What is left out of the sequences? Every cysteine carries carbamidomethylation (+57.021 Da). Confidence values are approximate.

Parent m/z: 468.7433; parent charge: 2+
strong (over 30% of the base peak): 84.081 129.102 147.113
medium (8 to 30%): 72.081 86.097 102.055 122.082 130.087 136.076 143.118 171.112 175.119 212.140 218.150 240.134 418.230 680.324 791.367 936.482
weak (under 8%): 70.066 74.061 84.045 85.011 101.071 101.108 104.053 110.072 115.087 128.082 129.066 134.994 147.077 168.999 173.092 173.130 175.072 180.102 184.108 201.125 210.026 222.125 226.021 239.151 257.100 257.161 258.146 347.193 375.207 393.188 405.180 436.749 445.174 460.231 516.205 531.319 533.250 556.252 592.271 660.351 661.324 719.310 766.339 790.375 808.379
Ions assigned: y1 +K (147.113); y3 +AE (347.193); y4 +A (418.230); y5 +D (533.250); y6 +F (680.324); y7 +Q (808.379); b2 +KQ (257.161); b6 (661.324); b7 +E (790.375); y1-18 (129.102); y1-17 (130.087); y2-18 (258.146); y7-17 (791.367); b2-18 (239.151); b2-17 (240.134); a1 (101.108); precursor-17^2 (460.231); precursor (936.482); internal FDAA (405.180); imm E-18 (84.045); imm K-17 (84.081); imm Q (101.071); imm E (102.055)
Possible identities:
1. KQFDAAEK (prob. 0.99)
PTMs: none; Chemical formula: C41H65N11O14; Calculated monoisotopic mass: 935.4712 Da; Mass error: +0.9 ppm; Bond coverage: 7 of 7; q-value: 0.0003; From protein: Histidine--tRNA ligase, mitochondrial (HTS1, P07263); Protein positions: 472-479; Protein's organism: Saccharomyces cerevisiae

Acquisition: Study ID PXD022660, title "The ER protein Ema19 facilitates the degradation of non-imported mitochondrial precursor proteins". Species in the dataset: Chlamydomonas reinhardtii and Saccharomyces cerevisiae. The sample: material: cell lysate; medium: full medium with 2% glucose; extract: GFP-Trap co-immunoprecipitation, on-bead tryptic digest. Enzymatic digestion was performed using trypsin. The data come from Q Exactive HF. Multiply charged fragments may be listed at their singly charged m/z, since the data were charge-deconvoluted.